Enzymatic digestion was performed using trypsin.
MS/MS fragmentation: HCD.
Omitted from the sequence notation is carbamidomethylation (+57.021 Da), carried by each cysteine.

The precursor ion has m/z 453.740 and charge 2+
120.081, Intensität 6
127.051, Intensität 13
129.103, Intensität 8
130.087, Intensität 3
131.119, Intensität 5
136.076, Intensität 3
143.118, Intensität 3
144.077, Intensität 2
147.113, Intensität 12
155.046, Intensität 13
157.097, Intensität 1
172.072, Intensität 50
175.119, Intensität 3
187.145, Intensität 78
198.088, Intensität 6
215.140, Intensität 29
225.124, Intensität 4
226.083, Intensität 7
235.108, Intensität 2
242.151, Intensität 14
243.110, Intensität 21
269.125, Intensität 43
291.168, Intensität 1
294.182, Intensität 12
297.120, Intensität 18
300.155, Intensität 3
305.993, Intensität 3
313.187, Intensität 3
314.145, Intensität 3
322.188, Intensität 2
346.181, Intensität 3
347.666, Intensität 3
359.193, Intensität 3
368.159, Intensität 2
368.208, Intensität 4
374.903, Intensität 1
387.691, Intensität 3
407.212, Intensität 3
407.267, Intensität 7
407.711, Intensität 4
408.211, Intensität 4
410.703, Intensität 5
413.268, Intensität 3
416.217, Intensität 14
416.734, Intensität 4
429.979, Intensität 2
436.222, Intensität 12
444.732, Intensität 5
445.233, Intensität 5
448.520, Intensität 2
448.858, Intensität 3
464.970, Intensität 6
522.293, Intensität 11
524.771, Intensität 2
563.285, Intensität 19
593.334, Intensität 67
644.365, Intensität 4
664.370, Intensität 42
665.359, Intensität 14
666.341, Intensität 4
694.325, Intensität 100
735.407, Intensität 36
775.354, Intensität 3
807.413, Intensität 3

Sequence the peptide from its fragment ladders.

Precursor m/z 453.740, charge 2+, neutral mass 905.465 Da.

y series, read from the C-terminus, starting from water plus a proton (19.018):
y1 147.113: +128.095 = K
y2 294.182: +147.069 = F
y3 407.267: +113.085 = L/I
y4 522.293: +115.026 = maybe D
y5 593.334: +71.041 = A
y6 664.370: +71.036 = A
y7 735.407: +71.037 = A
MH+ minus the last y ion: 171.07 = a gap that could be G + N

With a proton (1.007) as the starting point, the b ladder from the N-terminus reads:
b2 172.072: +171.065 = a gap that could be G + N
b3 243.110: +71.038 = A
b4 314.145: +71.035 = A

The steps fix [gap 171.065]AAA[gap 115.026]LFK, where a mass stands for residues that they leave open. L stands for leucine or isoleucine, which have the same mass.

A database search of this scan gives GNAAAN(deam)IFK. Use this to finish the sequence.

171.065 Da is GN, whose residues add up to 171.064.
115.026 Da is N(deam), whose residues add up to 115.027.
The whole peptide comes to 905.461 Da, against 905.465 measured.

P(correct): 0.99
Annotated peaks:
120.08,imm F
129.10,y1-H2O
130.09,y1-NH3
144.08,a2
147.11,y1
155.05,b2-NH3
172.07,b2
226.08,b3-NH3
243.11,b3
294.18,y2
297.12,b4-NH3
300.16,AN(deam)I internal
314.15,b4
368.16,b5-NH3
368.21,y7²⁺
407.27,y3
444.73,prec-H2O²⁺
445.23,prec-H2O²⁺+i
522.29,y4
593.33,y5
664.37,y6
735.41,y7